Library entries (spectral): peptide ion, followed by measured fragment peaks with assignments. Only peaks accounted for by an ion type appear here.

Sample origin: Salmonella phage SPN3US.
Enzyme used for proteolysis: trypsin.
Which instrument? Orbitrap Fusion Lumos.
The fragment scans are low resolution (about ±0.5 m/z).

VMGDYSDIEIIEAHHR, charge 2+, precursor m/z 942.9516
pic 110.05 / 28.8 imm(H)
pic 136.04 / 45.2 imm(Y)
pic 175.03 / 53.5 y1
pic 203.10 / 81.5 a2
pic 231.04 / 29.4 b2
pic 288.21 / 17.0 b3
pic 295.11 / 10.6 y2-NH3
pic 312.14 / 43.2 y2
pic 385.19 / 11.0 b4-H2O
pic 403.15 / 36.3 b4
pic 432.17 / 10.3 y3-NH3
pic 449.21 / 38.8 y3
pic 520.19 / 81.1 y4
pic 521.28 / 11.1 y4 iso1
pic 538.15 / 25.3 a5
pic 566.24 / 9.7 b5
pic 649.28 / 71.3 y5
pic 762.33 / 82.4 y6
pic 768.35 / 13.3 b7
pic 799.30 / 16.1 y13++
pic 875.38 / 76.0 y7
pic 876.34 / 10.2 y7 iso1
pic 933.83 / 14.7 prec-H2O++
pic 1004.43 / 100.0 y8
pic 1005.48 / 13.4 y8 iso1
pic 1117.44 / 54.3 y9
pic 1232.57 / 24.8 y10
pic 1319.59 / 26.0 y11
Confidence in the match: 99%

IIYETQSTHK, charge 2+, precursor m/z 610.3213
pic 129.09 / 10.5 y1-H2O
pic 136.07 / 21.1 imm(Y)
pic 147.10 / 9.7 y1
pic 199.23 / 100.0 a2
pic 227.18 / 35.9 b2
pic 284.23 / 13.7 y2
pic 368.27 / 4.6 y3-NH3
pic 385.27 / 5.5 y3
pic 390.27 / 5.2 b3
pic 454.22 / 6.2 y4-H2O
pic 472.31 / 9.3 y4
pic 497.32 / 19.6 y8++
pic 553.79 / 6.6 y9++
pic 582.28 / 4.9 y5-H2O
pic 600.40 / 5.5 y5
pic 601.52 / 10.5 prec-H2O++
pic 701.34 / 30.9 y6
pic 830.41 / 32.1 y7
pic 975.49 / 10.2 y8-H2O
pic 993.49 / 98.1 y8
pic 994.40 / 13.9 y8 iso1
pic 1106.57 / 8.1 y9
Confidence in the match: 99%

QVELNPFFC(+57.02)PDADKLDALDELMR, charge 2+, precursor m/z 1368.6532
pic 120.11 / 19.4 imm(F)
pic 175.17 / 41.8 y1
pic 200.07 / 64.0 a2
pic 210.10 / 18.6 b2-H2O
pic 211.14 / 33.2 b2-NH3
pic 228.21 / 68.6 b2
pic 339.08 / 67.0 b3-H2O
pic 340.09 / 75.0 b3-NH3
pic 357.10 / 100.0 b3
pic 358.17 / 35.5 b3 iso1
pic 419.21 / 19.9 y3
pic 452.17 / 27.1 b4-H2O
pic 453.09 / 40.3 b4-NH3
pic 470.17 / 40.0 b4
pic 548.19 / 70.3 y4
pic 556.23 / 23.9 a5
pic 566.23 / 50.3 b5-H2O
pic 567.24 / 89.6 b5-NH3
pic 568.23 / 18.6 b5-NH3 iso1
pic 584.24 / 33.6 b5
pic 663.31 / 20.1 b6-H2O or y5
pic 664.31 / 26.4 b6-NH3
pic 801.53 / 17.2 y14++
pic 847.34 / 80.3 y7
pic 962.39 / 17.3 y8
pic 1075.52 / 20.4 y9
pic 1204.57 / 21.3 a10
Confidence in the match: 99%

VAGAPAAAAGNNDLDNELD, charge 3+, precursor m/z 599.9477
pic 134.12 / 39.7 y1
pic 143.08 / 37.0 a2
pic 171.15 / 50.0 b2
pic 200.16 / 36.5 a3
pic 228.16 / 100.0 b3
pic 247.19 / 67.5 y2
pic 299.28 / 60.2 b4
pic 396.26 / 19.0 b5
pic 467.27 / 45.9 b6
pic 538.33 / 95.1 b7
pic 539.27 / 23.6 b7 iso1
pic 609.33 / 76.3 b8
pic 680.43 / 25.9 b9
pic 700.33 / 19.8 y6-H2O
Confidence in the match: 99%

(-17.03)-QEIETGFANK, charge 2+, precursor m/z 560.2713
pic 120.15 / 32.0 imm(F)
pic 129.21 / 62.6 y1-H2O
pic 147.14 / 34.5 y1
pic 213.16 / 21.8 a2
pic 241.15 / 24.0 b2
pic 243.17 / 52.8 y2-H2O
pic 261.19 / 51.7 y2
pic 315.21 / 21.0 y3-NH3
pic 326.21 / 48.6 a3
pic 332.24 / 53.5 y3
pic 354.14 / 38.7 b3
pic 479.21 / 18.3 y4
pic 536.30 / 71.6 y5
pic 551.48 / 12.5 prec-H2O++
pic 623.28 / 18.3 b6-H2O
pic 637.33 / 100.0 y6
pic 638.31 / 13.5 y6 iso1
pic 766.29 / 65.3 y7
Confidence in the match: 99%